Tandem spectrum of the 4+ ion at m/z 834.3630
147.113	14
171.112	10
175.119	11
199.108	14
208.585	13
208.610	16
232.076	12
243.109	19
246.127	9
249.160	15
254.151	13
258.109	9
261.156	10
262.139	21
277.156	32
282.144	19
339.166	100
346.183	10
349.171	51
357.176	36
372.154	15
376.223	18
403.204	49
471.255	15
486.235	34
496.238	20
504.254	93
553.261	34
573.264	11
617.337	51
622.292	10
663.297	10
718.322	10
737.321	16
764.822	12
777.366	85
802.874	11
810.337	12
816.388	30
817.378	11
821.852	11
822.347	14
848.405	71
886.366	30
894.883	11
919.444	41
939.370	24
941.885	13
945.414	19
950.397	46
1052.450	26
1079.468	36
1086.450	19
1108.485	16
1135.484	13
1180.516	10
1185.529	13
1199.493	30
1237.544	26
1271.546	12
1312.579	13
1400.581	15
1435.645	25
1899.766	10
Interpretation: AADAH[Carbamidomethyl]VDAHYYEQNEQPTGTC[Carbamidomethyl]AAC[Carbamidomethyl]ITGGNR (prob. 70%) / none of these (prob. 30%)
Fragment matches: [(171.112, "PT-CO internal"), (175.119, "y1"), (199.108, "PT internal"), (232.076, "C[Carbamidomethyl]A internal"), (243.109, "QN internal"), (258.109, "b3"), (346.183, "y3"), (357.176, "PTGT internal"), (372.154, "EQN internal"), (403.204, "y4"), (486.235, "y5-H2O"), (504.254, "y5"), (617.337, "y6"), (622.292, "b6"), (718.322, "y14²⁺"), (737.321, "b7"), (764.822, "b13²⁺"), (777.366, "y7"), (821.852, "b14²⁺"), (822.347, "b14²⁺ M+1"), (848.405, "y8"), (886.366, "b15²⁺"), (894.883, "y17-H2O²⁺"), (919.444, "y9"), (941.885, "b16-NH3²⁺"), (945.414, "b9"), (950.397, "b16²⁺"), (1079.468, "y10"), (1108.485, "b10"), (1180.516, "y11"), (1199.493, "b21-H2O²⁺"), (1237.544, "y12"), (1271.546, "b11"), (1400.581, "b12"), (1435.645, "y14"), (1899.766, "b16")]

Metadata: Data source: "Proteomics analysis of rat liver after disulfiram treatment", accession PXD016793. The sample analysed here came from Rattus norvegicus. Recorded for this sample: strain: Sprague-Dawley; material: liver; treatment: none (standard diet alone); dose: 0 mg/kg body weight; medium: standard diet; time: 12 weeks. The proteins were cleaved with trypsin. The fragmentation method was HCD, and the measurements were made on Q Exactive.